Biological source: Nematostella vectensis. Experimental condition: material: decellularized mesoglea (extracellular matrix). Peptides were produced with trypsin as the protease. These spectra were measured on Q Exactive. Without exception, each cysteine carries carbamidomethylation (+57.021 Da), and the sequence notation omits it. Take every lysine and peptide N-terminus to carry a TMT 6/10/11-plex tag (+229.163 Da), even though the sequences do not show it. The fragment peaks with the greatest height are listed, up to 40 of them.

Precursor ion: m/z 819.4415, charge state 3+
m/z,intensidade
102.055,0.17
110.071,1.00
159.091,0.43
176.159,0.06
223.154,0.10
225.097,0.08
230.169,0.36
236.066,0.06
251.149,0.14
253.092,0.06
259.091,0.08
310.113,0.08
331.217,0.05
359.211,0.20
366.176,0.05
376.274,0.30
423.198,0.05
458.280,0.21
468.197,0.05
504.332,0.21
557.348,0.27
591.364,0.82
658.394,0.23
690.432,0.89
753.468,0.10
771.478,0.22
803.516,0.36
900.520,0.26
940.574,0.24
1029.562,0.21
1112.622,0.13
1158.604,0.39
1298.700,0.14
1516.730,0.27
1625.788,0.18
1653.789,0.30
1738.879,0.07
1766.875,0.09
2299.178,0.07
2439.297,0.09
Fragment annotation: 376.274 = y_1 +K, 504.332 = y_2 +Q, 591.364 = y_3 +S, 690.432 = y_4 +V, 803.516 = y_5 +L, 940.574 = y_6 +H, 1112.622 = y_8 +GD, 1298.700 = y_9 +W, 359.211 = b_1 +E, 458.280 = b_2 +V, 557.348 = b_3 +V, 658.394 = b_4 +T, 771.478 = b_5 +L, 900.520 = b_6 +E, 1029.562 = b_7 +E, 1158.604 = b_8 +E, 1516.730 = b_11 +WGD, 1653.789 = b_12 +H, 1766.875 = b_13 +L, 753.468 = b_5-18, 331.217 = a_1, 1625.788 = a_12, 1738.879 = a_13, 223.154 = int. HL-28, 225.097 = int. DH-28, 251.149 = int. HL, 253.092 = int. DH, 259.091 = int. EE, 310.113 = int. GDH, 366.176 = int. DHL, 423.198 = int. GDHL, 102.055 = immonium E, 110.071 = immonium H, 159.091 = immonium W, 230.169 = intact tag
Assignment: EVVTLEEEWGDHLVSQK (confidence 99%)
Modifications: only the fixed ones
Explained intensity: 96%
Cleavages seen: 15 of 16
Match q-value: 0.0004
From protein: Intraflagellar transport protein 172 homolog (NEMVEDRAFT_v1g169781, A7SES7)
Position in protein: 850-866
Species: Nematostella vectensis